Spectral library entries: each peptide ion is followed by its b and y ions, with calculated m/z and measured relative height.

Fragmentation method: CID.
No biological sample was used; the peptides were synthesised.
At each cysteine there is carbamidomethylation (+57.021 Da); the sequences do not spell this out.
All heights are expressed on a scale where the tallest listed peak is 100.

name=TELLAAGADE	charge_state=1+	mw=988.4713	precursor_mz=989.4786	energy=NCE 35
727.398 100 (b8+)
842.425 95 (b9+)
599.340 49 (b6+)
656.361 38 (b7+)
533.220 37 (y6+)
759.388 30 (y8+)
462.183 26 (y5+)
646.304 20 (y7+)
528.303 16 (b5+)
888.431 10 (y9+)
344.182 7 (b3+)
457.266 6 (b4+)
391.146 4 (y4+)
334.124 3 (y3+)

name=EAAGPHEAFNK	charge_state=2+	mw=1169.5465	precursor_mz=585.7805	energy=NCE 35
485.741 100 (y9++)
521.259 76 (y10++)
563.257 64 (b6+)
450.222 60 (y8++)
842.416 38 (y7+)
745.363 36 (y6+)
899.437 32 (y8+)
692.300 29 (b7+)
1024.448 25 (b10+)
479.261 24 (y4+)
910.405 22 (b9+)
608.304 19 (y5+)
421.711 15 (y7++)
408.224 14 (y3+)
763.337 14 (b8+)
261.156 12 (y2+)
373.185 11 (y6++)
970.474 11 (y9+)
512.728 8 (b10++)
304.656 7 (y5++)
201.087 6 (b2+)
426.198 5 (b5+)
1041.511 4 (y10+)
455.706 3 (b9++)
346.654 2 (b7++)
272.124 1 (b3+)

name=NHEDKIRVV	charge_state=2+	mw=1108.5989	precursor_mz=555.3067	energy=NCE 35
858.504 100 (y7+)
496.767 81 (b8++)
498.285 71 (y8++)
729.462 71 (y6+)
252.109 67 (b2+)
614.435 67 (y5+)
496.179 62 (b4+)
381.152 43 (b3+)
447.233 43 (b7++)
373.256 33 (y3+)
486.340 33 (y4+)
217.155 10 (y2+)
624.274 10 (b5+)
737.358 10 (b6+)

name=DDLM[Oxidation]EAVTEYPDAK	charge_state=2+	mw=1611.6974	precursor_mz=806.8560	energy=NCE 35
823.383 100 (y7+)
593.293 76 (y5+)
790.329 73 (b7+)
1183.482 64 (b10+)
430.230 61 (y4+)
1020.419 38 (b9+)
691.260 35 (b6+)
922.452 35 (y8+)
722.336 23 (y6+)
993.489 19 (y9+)
1122.531 19 (y10+)
891.376 14 (b8+)
635.287 10 (y11++)
491.181 9 (b4+)
620.223 9 (b5+)
1269.567 6 (y11+)
1466.599 6 (b13+)
333.177 2 (y3+)
344.145 2 (b3+)
412.195 2 (y7++)
1280.535 2 (b11+)
1395.562 2 (b12+)
749.343 1 (y13++)

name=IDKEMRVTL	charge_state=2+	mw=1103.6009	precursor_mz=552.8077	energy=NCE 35
487.260 100 (b8++)
496.266 46 (y8++)
438.752 32 (y7++)
488.319 20 (y4+)
748.402 16 (y6+)
619.360 12 (y5+)
486.256 6 (b4+)
387.202 5 (b6++)
436.737 4 (b7++)
872.466 4 (b7+)
876.497 4 (y7+)
773.397 3 (b6+)
229.118 2 (b2+)
233.150 2 (y2+)
973.514 2 (b8+)
991.524 2 (y8+)
243.632 1 (b4++)
357.213 1 (b3+)

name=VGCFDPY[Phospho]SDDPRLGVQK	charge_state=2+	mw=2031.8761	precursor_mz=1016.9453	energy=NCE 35
797.499 100 (y7+)
1236.391 55 (b10+)
1454.667 24 (y12+)
967.411 22 (y16++)
579.223 11 (b5+)
727.837 5 (y12++)
912.526 5 (y8+)
1121.365 5 (b9+)
919.306 4 (b7+)
943.893 4 (b16++)
858.885 3 (y14++)
938.900 3 (y15++)
1114.585 3 (y10+)
1357.615 3 (y11+)
374.240 2 (y3+)
544.345 2 (y5+)
785.351 2 (y13++)
1569.694 2 (y13+)
1659.651 2 (b14+)
1886.778 2 (b16+)
700.446 1 (y6+)
879.863 1 (b15++)
1489.545 1 (b12+)

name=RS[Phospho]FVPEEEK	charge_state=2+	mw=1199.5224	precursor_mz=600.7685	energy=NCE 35
631.293 100 (y5+)
570.244 77 (b4+)
276.155 34 (y2+)
925.382 27 (b7+)
796.339 14 (b6+)
405.198 13 (y3+)
877.430 13 (y7+)
324.107 11 (b2+)
1054.424 11 (b8+)
730.362 7 (y6+)
534.241 3 (y4+)
471.175 2 (b3+)
522.718 2 (y8++)
1044.429 2 (y8+)